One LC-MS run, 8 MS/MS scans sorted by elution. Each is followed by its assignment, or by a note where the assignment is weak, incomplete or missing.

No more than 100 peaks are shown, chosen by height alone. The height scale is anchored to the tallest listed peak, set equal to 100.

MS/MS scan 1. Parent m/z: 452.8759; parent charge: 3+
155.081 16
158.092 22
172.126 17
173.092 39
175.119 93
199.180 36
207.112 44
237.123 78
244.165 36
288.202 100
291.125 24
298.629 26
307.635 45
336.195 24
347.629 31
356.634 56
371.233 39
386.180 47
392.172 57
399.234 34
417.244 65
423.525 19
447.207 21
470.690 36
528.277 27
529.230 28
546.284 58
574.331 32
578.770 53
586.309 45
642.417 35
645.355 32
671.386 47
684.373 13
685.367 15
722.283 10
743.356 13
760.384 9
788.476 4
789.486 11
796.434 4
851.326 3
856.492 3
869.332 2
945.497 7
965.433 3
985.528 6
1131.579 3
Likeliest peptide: AEVMKDVEELR + a calcium ion in place of two protons (+37.947 Da) (site open)
P(correct): 90%
Other contenders: none in contention
Ions assigned: y1-NH3 at 158.092 | a2 at 173.092 | y1 at 175.119 | y2 at 288.202 | b6-H2O++ at 347.629 | b6++ at 356.634 | y9+++ at 386.180 | y3-H2O at 399.234 | y3 at 417.244 | b8++ at 470.690 | y4-H2O at 528.277 | y8++ at 529.230 | y4 at 546.284 | y9++ at 578.770 | y5 at 645.355

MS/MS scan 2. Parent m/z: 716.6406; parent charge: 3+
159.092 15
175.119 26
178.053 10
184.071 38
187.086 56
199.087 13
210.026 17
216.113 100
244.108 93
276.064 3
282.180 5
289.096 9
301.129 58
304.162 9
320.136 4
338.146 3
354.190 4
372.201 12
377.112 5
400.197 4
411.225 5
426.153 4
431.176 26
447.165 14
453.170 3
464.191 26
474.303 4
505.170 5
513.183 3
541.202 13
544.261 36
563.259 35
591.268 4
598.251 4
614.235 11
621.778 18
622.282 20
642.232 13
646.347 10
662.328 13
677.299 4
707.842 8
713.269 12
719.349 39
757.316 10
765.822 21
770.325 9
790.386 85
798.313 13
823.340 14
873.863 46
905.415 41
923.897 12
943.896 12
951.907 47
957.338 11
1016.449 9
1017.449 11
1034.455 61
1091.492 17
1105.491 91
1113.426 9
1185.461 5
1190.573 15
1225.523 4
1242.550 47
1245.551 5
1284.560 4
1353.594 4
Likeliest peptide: GWGVTDC(+57.02)QHAEDAGVVC(+57.02)ER selected as M+2
P(correct): 99%
Other contenders: none in contention
Ions assigned: Imm-W at 159.092 | y1 at 175.119 | a2 at 216.113 | b2 at 244.108 | int DC(+57.02) at 276.064 | int C(+57.02)Q at 289.096 | b3 at 301.129 | y2 at 304.162 | int HAE-H2O at 320.136 | int HAE at 338.146 | a4 at 372.201 | int TDC(+57.02) at 377.112 | b4 at 400.197 | int C(+57.02)QH at 426.153 | y3-NH3 at 447.165 | int HAED at 453.170 | y3 at 464.191 | int TDC(+57.02)Q at 505.170 | y4 at 563.259 | y11++ at 621.778 | y11++ isotope at 622.282 | y5 at 662.328 | y12-NH3++ at 677.299 | y6 at 719.349 | y13-NH3++ at 757.316 | y13++ at 765.822 | y7 at 790.386 | y14++ at 823.340 | y15++ at 873.863 | y8 at 905.415 | y17++ at 951.907 | y9-H2O at 1016.449 | y9-H2O isotope at 1017.449 | y9 at 1034.455 | y10 at 1105.491 | y11-NH3 at 1225.523 | y11 at 1242.550 | y12-NH3 at 1353.594

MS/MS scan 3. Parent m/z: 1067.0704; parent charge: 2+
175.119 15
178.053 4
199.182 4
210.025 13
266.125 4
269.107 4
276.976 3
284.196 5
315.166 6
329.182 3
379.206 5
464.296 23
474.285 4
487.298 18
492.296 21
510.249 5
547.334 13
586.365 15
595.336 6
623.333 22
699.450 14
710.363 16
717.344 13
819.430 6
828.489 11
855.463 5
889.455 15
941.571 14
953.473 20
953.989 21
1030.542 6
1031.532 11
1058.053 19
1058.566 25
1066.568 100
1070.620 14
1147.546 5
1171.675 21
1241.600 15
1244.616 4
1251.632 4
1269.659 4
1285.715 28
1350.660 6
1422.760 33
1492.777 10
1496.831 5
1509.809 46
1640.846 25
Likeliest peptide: LLGAHMSHNTELEIVGLAAR selected as M+1
P(correct): 99%
Other contenders: none in contention
Ions assigned: y1 at 175.119 | a2 at 199.182 | int GAH at 266.125 | int HM at 269.107 | b3 at 284.196 | int LGAH at 379.206 | a5 at 464.296 | b5-H2O at 474.285 | y5 at 487.298 | b5 at 492.296 | y6 at 586.365 | a6 at 595.336 | b6 at 623.333 | y7 at 699.450 | b7 at 710.363 | b13++ at 717.344 | y8 at 828.489 | y16++ at 889.455 | y9 at 941.571 | y18++ at 953.473 | parent-NH3++ at 1058.053 | parent++ at 1066.568 | y10 at 1070.620 | y11 at 1171.675 | y12 at 1285.715 | y13 at 1422.760 | y14-NH3 at 1492.777 | y14 at 1509.809 | y15 at 1640.846

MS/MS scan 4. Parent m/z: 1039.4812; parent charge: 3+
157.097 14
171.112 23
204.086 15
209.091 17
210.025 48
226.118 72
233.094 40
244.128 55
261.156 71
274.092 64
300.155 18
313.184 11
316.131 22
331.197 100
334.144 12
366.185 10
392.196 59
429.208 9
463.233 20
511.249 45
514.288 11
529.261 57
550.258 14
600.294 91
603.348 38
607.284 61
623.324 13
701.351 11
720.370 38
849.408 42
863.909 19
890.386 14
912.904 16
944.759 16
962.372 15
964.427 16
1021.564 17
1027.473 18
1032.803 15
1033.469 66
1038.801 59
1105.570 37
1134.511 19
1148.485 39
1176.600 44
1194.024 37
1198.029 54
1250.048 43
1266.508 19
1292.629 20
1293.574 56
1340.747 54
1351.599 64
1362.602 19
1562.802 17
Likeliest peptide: LGDKDAQC(+57.02)SGLQDRYDSLQDELGSAMNK selected as M+2
P(correct): 99%
Other contenders: none in contention
Ions assigned: b2 at 171.112 | y2-NH3 at 244.128 | y2 at 261.156 | int ELG at 300.155 | y3 at 392.196 | y4 at 463.233 | b5-H2O at 511.249 | b5 at 529.261 | y5 at 550.258 | b6 at 600.294 | y6 at 607.284 | y7 at 720.370 | y8 at 849.408 | y15++ at 863.909 | y16-NH3++ at 912.904 | y9 at 964.427 | parent-H2O+++ at 1032.803 | y18-NH3++ at 1033.469 | parent+++ at 1038.801 | y21++ at 1194.024 | b21++ at 1198.029 | y12 at 1292.629 | y23++ at 1293.574

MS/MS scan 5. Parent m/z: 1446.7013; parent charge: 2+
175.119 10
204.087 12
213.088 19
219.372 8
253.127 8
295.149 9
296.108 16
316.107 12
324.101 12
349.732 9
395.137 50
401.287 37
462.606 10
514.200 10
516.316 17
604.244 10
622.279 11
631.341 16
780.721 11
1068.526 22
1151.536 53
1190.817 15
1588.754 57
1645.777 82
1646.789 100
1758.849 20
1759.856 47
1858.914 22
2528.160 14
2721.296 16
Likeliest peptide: C(+57.02)YAPDIANGAVIGPPKDNYNEDDILR selected as M+2
P(correct): 80%
Other contenders: C(+57.02)YAPDIAN(+0.98)GAVIGPPKDNYNEDDILR selected as M+1 - 10%
The extra dalton could be deamidation or an isotope peak.
Ions assigned for the first candidate: y1 at 175.119 | int PD at 213.088 | a2 at 296.108 | b2 at 324.101 | b3 at 395.137 | y3 at 401.287 | y4 at 516.316 | y5 at 631.341 | y9 at 1151.536 | y13 at 1588.754 | y14 at 1645.777 | y14 isotope at 1646.789 | y15 at 1758.849 | y15 isotope at 1759.856

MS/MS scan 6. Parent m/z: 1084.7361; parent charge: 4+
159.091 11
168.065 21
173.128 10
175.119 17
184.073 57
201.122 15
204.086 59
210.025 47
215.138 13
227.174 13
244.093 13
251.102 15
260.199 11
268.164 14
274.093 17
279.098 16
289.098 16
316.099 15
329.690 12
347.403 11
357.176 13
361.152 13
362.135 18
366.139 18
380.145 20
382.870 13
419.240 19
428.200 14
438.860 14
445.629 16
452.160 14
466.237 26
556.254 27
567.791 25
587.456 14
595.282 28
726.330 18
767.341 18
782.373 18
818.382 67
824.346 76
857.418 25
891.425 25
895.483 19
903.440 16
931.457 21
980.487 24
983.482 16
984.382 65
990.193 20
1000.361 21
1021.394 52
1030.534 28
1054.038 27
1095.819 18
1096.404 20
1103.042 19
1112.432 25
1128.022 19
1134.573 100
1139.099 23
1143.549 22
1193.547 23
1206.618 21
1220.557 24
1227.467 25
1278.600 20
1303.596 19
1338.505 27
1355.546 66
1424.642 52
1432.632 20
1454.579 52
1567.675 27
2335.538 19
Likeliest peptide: TVGEGHYITFDGFQYSFPGLC(+57.02)QYVLVQDQC(+57.02)GGDEGSFR selected as M+2
P(correct): 80%
Other contenders: none in contention
Ions assigned: a2 at 173.128 | y1 at 175.119 | b2 at 201.122 | int GEG at 244.093 | int PGL at 268.164 | int C(+57.02)QY at 452.160 | y4 at 466.237 | int PGLC(+57.02)Q at 556.254 | y5 at 595.282 | b7-H2O at 726.330 | y7 at 767.341 | y8 at 824.346 | b8 at 857.418 | y9 at 984.382 | y10 at 1112.432 | b11 at 1220.557 | y11 at 1227.467 | y12-NH3 at 1338.505 | y12 at 1355.546 | b13 at 1424.642 | y13 at 1454.579 | y14 at 1567.675

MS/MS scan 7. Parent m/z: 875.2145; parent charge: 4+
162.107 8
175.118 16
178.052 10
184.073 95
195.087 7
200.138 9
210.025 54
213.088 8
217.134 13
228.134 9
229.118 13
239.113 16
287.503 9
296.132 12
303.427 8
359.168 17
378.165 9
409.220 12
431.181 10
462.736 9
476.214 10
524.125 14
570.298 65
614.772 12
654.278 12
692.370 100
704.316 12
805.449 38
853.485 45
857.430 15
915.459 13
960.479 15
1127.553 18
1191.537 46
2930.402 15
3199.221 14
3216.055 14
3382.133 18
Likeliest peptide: THGIC(+57.02)VADPFEMIVLKDFFIDLKLPYSAVR selected as M+3
P(correct): 60%
Other contenders: none in contention
Ions assigned: y1 at 175.118 | b2 at 239.113 | b3 at 296.132 | b4 at 409.220 | b9++ at 476.214 | y6 at 692.370 | y7 at 805.449

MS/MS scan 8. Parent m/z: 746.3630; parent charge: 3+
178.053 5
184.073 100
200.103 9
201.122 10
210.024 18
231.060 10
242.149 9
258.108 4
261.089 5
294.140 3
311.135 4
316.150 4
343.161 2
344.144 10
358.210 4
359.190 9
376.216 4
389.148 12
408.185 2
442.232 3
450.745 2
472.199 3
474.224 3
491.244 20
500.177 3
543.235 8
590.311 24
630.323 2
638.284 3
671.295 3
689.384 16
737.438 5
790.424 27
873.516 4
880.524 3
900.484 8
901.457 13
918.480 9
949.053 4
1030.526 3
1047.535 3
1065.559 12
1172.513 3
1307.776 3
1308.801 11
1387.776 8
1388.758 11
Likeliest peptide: DDLQAQMEQLFQTVVDQTK
P(correct): 99%
Other contenders: none in contention
Ions assigned: int QA at 200.103 | int TV at 201.122 | b2 at 231.060 | int LQ at 242.149 | int EQ at 258.108 | int ME at 261.089 | a3 at 316.150 | int VDQ at 343.161 | b3 at 344.144 | y3-H2O at 358.210 | y3-NH3 at 359.190 | y3 at 376.216 | int QME at 389.148 | y8-H2O++ at 450.745 | b4 at 472.199 | y4-NH3 at 474.224 | y4 at 491.244 | b5 at 543.235 | y5 at 590.311 | b6 at 671.295 | y6 at 689.384 | y7 at 790.424 | y8-H2O at 900.484 | y8-NH3 at 901.457 | y8 at 918.480 | y9-H2O at 1047.535 | y9 at 1065.559 | b10 at 1172.513

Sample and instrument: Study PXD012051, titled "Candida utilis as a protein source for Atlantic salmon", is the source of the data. The sample is from Salmo salar. Sample details: material: blood plasma. Protease used: trypsin. Acquired on Q Exactive.